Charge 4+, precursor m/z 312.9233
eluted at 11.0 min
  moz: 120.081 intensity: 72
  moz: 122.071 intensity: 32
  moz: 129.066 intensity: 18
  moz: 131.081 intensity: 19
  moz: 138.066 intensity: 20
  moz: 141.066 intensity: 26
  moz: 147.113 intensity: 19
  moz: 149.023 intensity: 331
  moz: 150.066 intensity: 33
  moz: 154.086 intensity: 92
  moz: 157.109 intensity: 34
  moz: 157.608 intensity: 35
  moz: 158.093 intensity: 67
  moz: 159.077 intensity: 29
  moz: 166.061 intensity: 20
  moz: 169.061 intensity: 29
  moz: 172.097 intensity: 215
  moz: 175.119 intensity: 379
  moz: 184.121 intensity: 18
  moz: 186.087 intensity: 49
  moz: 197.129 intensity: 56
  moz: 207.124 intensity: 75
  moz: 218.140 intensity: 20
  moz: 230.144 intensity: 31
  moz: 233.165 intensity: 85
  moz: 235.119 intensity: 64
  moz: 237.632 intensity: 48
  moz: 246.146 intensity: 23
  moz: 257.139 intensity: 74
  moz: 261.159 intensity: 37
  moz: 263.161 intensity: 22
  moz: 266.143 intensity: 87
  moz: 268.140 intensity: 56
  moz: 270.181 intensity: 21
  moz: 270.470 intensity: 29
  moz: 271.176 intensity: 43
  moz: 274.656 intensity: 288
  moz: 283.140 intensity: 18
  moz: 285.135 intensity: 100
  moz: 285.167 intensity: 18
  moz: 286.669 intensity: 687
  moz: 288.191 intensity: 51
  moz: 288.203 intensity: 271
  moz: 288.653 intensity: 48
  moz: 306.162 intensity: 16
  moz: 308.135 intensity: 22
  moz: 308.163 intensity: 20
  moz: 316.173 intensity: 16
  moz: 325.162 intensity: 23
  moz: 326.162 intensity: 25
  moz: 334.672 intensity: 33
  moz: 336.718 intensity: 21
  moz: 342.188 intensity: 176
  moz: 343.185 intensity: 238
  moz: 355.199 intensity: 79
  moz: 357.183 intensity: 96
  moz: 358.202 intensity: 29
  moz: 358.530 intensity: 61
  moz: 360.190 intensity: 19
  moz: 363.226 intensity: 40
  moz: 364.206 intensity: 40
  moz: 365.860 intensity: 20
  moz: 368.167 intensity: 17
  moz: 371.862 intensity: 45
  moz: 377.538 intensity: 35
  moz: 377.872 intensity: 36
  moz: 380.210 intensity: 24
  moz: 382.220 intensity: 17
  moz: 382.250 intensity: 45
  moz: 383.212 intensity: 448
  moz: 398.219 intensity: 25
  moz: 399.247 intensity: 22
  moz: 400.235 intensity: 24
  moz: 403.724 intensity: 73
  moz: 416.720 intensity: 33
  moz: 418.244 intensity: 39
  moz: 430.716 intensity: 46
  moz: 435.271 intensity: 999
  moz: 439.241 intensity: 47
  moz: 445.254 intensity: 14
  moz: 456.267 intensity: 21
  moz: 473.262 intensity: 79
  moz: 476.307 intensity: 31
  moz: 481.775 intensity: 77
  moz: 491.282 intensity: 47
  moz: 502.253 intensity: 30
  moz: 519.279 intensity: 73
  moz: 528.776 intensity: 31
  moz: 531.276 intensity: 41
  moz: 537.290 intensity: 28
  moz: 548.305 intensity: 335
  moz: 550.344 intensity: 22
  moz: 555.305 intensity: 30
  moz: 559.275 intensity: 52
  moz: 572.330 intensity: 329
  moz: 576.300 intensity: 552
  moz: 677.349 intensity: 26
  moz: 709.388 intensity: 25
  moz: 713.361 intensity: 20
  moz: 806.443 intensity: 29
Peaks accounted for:
- y1 +R, 175.119
- y2 +L, 288.203
- y3 +F, 435.271
- y3^2+, 218.140
- y4 +H, 572.330
- y4^2+, 286.669
- y5 +H, 709.388
- y5^2+, 355.199
- y6 +P, 806.443
- y6^2+, 403.724
- y7^2+ +R, 481.775
- y8^3+ +Q, 364.206
- y9^3+ +G, 383.212
- b2 +TG, 159.077
- b6, 677.349
- y1-H2O, 157.109
- y1-NH3, 158.093
- y2-NH3, 271.176
- y3-NH3, 418.244
- y4-NH3, 555.305
- y7-NH3^2+, 473.262
- y8-NH3^2+, 537.290
- b2-H2O, 141.066
- b9-H2O^2+, 528.776
- a2, 131.081
- GQ internal, 186.087
- PH-CO internal, 207.124
- FL-CO internal, 233.165
- PH internal, 235.119
- HF-CO internal, 257.139
- FL internal, 261.159
- HF internal, 285.135
- QR internal, 285.167
- GQR internal, 342.188
- QRP internal, 382.220
- HFL internal, 398.219
- GQRP internal, 439.241
- QRPH internal, 519.279
- imm(F), 120.081
Matches:
- TGQRPHHFLR	99%
PTMs: none | Protein: Tryptophan--tRNA ligase, cytoplasmic (WARS1, P23381) | Location: 124-133 | Organism: Homo sapiens

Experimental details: Organism: Homo sapiens. Sample conditions: clinical group: histologically normal; time: adult; material: monocytes; extract: basic reversed-phase peptide fractionation; method: basic reversed-phase fractionation, LTQ Orbitrap Elite; fraction: 07. Fragmentation technique: HCD.